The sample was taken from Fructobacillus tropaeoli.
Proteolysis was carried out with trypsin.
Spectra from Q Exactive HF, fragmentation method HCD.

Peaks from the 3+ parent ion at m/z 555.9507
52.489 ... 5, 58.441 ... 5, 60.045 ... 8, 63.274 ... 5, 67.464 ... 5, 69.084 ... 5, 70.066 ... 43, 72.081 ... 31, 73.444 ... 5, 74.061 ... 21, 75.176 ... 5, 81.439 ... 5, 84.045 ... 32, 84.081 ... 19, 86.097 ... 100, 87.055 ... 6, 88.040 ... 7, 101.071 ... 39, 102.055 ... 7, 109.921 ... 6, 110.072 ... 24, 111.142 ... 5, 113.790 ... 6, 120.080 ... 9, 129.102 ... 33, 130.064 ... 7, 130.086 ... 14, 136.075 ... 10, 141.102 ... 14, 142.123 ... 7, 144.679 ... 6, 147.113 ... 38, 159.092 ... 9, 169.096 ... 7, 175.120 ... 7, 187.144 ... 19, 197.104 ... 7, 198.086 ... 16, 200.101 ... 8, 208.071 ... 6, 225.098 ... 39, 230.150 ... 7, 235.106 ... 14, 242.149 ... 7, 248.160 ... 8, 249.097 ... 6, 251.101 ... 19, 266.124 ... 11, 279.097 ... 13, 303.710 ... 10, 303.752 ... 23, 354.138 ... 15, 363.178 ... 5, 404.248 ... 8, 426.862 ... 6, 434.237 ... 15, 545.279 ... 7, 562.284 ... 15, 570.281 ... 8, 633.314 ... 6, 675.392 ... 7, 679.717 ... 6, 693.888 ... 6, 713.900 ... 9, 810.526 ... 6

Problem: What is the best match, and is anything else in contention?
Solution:
- APQHQAQETIQWTK, 99%

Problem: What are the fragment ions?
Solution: 70.066 is immonium P, 74.061 is y1++, 84.045 is immonium E-H2O, 84.081 is immonium K-NH3, 86.097 is immonium L/I, 101.071 is immonium Q, 102.055 is immonium E, 110.072 is immonium H, 129.102 is y1-H2O, 130.086 is y1-NH3, 141.102 is a2, 147.113 is y1, 159.092 is immonium W, 169.096 is b2, 230.150 is y2-H2O, 248.160 is y2, 363.178 is internal PQH, 434.237 is y3, 545.279 is y4-NH3, 562.284 is b5, 633.314 is b6, 675.392 is y5

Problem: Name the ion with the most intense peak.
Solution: m/z 86.097 = immonium L/I; the immonium ion of leucine or isoleucine.